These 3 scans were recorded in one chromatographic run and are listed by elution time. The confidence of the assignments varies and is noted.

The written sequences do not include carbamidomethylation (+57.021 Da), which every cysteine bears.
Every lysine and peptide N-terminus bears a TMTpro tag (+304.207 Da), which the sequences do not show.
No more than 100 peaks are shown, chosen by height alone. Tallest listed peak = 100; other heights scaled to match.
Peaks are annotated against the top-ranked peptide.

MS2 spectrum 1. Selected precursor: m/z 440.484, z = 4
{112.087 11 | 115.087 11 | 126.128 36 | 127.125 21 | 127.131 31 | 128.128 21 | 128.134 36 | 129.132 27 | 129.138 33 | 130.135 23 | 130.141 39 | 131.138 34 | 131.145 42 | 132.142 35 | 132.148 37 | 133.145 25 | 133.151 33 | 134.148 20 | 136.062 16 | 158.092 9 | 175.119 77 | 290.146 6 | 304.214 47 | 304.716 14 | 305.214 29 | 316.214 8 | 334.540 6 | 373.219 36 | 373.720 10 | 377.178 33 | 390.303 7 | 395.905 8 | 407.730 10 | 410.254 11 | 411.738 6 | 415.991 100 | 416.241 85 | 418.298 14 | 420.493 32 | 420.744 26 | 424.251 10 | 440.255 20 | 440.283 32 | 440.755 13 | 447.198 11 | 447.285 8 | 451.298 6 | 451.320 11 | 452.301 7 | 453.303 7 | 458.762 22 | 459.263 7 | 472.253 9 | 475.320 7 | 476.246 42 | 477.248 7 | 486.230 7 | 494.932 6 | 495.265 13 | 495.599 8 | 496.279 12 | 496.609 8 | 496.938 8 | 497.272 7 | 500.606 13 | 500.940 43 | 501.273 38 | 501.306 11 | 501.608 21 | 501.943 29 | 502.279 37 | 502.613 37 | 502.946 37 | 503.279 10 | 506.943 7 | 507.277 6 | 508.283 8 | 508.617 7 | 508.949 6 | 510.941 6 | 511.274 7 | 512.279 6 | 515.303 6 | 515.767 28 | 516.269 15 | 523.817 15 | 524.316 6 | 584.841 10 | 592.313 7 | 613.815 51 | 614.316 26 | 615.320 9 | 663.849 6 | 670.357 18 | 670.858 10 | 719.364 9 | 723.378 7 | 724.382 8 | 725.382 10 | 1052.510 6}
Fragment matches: 175.12 y1; 290.15 y2; 377.18 y3; 476.25 y4; 373.22 y6++; 418.30 b1; 475.32 b2; 316.21 b3++; 424.25 b5++; 158.09 y1-NH3; 407.73 y7-H3PO4++; 472.25 y8-H3PO4++; 515.77 y9-H3PO4++; 458.76 b6-H3PO4++; 515.30 b7-H3PO4++; 390.30 a1; 415.99 precursor-H3PO4++++; 112.09 imm(R-NH3); 305.21 intact tag; 126.13 reporter; 127.13 reporter; 127.13 reporter; 128.13 reporter; 128.13 reporter; 129.13 reporter; 129.14 reporter; 130.14 reporter; 130.14 reporter; 131.14 reporter; 131.15 reporter; 132.14 reporter; 132.15 reporter; 133.15 reporter; 133.15 reporter; 134.15 reporter; 373.72 y6++ 13C; 416.24 precursor-H3PO4++++ 13C; 459.26 b6-H3PO4++ 13C; 477.25 y4 13C; 516.27 y9-H3PO4++ 13C
Possible peptides:
1) LGRSES(ph)LRVSDR [high, 99%]

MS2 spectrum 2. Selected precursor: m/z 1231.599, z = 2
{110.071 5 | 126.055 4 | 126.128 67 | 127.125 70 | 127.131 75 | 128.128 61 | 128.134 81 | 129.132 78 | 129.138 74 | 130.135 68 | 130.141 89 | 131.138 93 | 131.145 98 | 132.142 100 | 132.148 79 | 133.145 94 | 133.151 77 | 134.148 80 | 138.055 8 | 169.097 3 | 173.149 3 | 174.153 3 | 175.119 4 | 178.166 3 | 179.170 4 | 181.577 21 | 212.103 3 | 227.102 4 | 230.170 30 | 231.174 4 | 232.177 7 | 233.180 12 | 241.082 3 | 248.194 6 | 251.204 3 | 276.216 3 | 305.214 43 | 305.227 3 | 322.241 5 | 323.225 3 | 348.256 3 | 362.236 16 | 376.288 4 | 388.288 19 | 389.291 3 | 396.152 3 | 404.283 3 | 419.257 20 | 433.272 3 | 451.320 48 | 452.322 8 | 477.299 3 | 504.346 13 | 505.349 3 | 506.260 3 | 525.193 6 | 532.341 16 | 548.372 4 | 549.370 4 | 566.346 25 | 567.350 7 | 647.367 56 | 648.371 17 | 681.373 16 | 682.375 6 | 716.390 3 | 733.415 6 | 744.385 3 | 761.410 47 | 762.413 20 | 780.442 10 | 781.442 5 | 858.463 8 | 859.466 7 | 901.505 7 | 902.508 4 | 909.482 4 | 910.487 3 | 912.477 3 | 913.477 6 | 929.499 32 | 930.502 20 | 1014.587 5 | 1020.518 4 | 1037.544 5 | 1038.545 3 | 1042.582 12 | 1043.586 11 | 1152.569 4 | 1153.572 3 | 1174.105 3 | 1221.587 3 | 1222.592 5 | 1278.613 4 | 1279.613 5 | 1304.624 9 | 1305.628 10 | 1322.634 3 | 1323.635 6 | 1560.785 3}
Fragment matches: 451.32 y1; 566.35 y2; 681.37 y3; 780.44 y4; 909.48 y5; 1037.54 y6; 1152.57 y7; 362.24 b1; 419.26 b2; 532.34 b3; 647.37 b4; 761.41 b5; 858.46 b6; 929.50 b7; 1042.58 b8; 1020.52 y6-NH3; 1221.59 y8-H3PO4; 1322.63 y9-H3PO4; 744.39 b5-NH3; 912.48 b7-NH3; 504.35 a3; 733.42 a5; 901.51 a7; 1014.59 a8; 1222.59 precursor-H2O++; 169.10 internal PA; 212.10 internal NP; 305.21 intact tag; 126.13 reporter; 127.13 reporter; 127.13 reporter; 128.13 reporter; 128.13 reporter; 129.13 reporter; 129.14 reporter; 130.14 reporter; 130.14 reporter; 131.14 reporter; 131.15 reporter; 132.14 reporter; 132.15 reporter; 133.15 reporter; 133.15 reporter; 134.15 reporter; 452.32 y1 13C; 505.35 a3 13C; 567.35 y2 13C; 648.37 b4 13C; 682.38 y3 13C; 762.41 b5 13C; 781.44 y4 13C; 859.47 b6 13C; 902.51 a7 13C; 910.49 y5 13C; 930.50 b7 13C; 1038.55 y6 13C; 1043.59 b8 13C; 1153.57 y7 13C
Possible peptides:
1) GGIDNPAITS(ph)DQEVDDK [medium, 80%]
2) GGIDNPAIT(ph)SDQEVDDK [very low, 20%]
The site of the modification is ambiguous.

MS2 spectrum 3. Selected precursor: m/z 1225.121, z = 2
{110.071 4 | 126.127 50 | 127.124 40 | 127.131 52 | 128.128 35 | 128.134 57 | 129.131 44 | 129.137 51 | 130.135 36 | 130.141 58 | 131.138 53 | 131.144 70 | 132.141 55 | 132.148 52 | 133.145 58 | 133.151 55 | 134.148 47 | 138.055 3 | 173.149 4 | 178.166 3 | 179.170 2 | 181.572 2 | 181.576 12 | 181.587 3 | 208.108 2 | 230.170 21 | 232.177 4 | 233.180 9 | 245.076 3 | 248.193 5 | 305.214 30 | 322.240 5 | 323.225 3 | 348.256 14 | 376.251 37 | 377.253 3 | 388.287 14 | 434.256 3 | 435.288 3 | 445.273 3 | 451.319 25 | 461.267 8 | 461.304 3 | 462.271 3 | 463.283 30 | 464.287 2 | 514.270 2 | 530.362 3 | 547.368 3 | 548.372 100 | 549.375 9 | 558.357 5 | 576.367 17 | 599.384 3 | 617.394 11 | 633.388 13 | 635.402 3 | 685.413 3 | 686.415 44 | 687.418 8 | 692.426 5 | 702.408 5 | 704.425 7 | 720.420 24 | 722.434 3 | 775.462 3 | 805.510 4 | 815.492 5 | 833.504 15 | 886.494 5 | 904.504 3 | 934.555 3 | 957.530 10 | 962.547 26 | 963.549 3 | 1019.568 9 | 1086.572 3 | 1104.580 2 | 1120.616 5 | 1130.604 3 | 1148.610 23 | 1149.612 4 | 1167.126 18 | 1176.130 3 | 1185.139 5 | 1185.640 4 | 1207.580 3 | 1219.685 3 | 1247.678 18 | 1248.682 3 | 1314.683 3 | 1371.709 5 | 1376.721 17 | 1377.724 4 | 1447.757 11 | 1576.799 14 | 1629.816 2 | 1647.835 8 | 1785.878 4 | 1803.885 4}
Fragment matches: 451.32 y1; 548.37 y2; 376.25 b1; 463.28 b2; 576.37 b3; 633.39 b4; 720.42 b5; 833.50 b6; 962.55 b7; 1019.57 b8; 1148.61 b9; 1247.68 b10; 1376.72 b11; 1447.76 b12; 1576.80 b13; 1647.84 b14; 530.36 y2-H2O; 617.39 y3-H3PO4; 704.43 y4-H3PO4; 775.46 y5-H3PO4; 904.50 y6-H3PO4; 1104.58 y8-H3PO4; 445.27 b2-H2O; 558.36 b3-H2O; 702.41 b5-H2O; 815.49 b6-H2O; 1130.60 b9-H2O; 1629.82 b14-H2O; 1803.89 b16-H3PO4; 348.26 a1; 435.29 a2; 692.43 a5; 805.51 a6; 934.56 a7; 1120.62 a9; 1219.69 a10; 1176.13 precursor-H3PO4++; 305.21 intact tag; 126.13 reporter; 127.12 reporter; 127.13 reporter; 128.13 reporter; 128.13 reporter; 129.13 reporter; 129.14 reporter; 130.14 reporter; 130.14 reporter; 131.14 reporter; 131.14 reporter; 132.14 reporter; 132.15 reporter; 133.15 reporter; 133.15 reporter; 134.15 reporter; 377.25 b1 13C; 464.29 b2 13C; 549.38 y2 13C; 963.55 b7 13C; 1149.61 b9 13C; 1248.68 b10 13C; 1377.72 b11 13C
Possible peptides:
1) ASLGSLEGEVEAEASS(ph)PK [low, 60%]
2) ASLGSLEGEVEAEAS(ph)SPK [low, 40%]
The site of the modification is ambiguous.

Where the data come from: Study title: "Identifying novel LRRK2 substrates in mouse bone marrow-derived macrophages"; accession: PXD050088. Sample organism: Mus musculus. The study asks how the Parkinson's disease-linked LRRK2 G2019S variant, and a kinase-dead D1994A mutant, change LRRK2 substrate phosphorylation in mouse bone marrow-derived macrophages after lysosomal damage. Wild-type and mutant macrophages, untreated or treated with LLOMe, were compared by TMTpro 16-plex proteomics and phosphoproteomics with four replicates per condition. Recorded for this sample: material: bone marrow-derived macrophages. Protease: trypsin. The measurements used Orbitrap Eclipse as the mass spectrometer and HCD for fragmentation.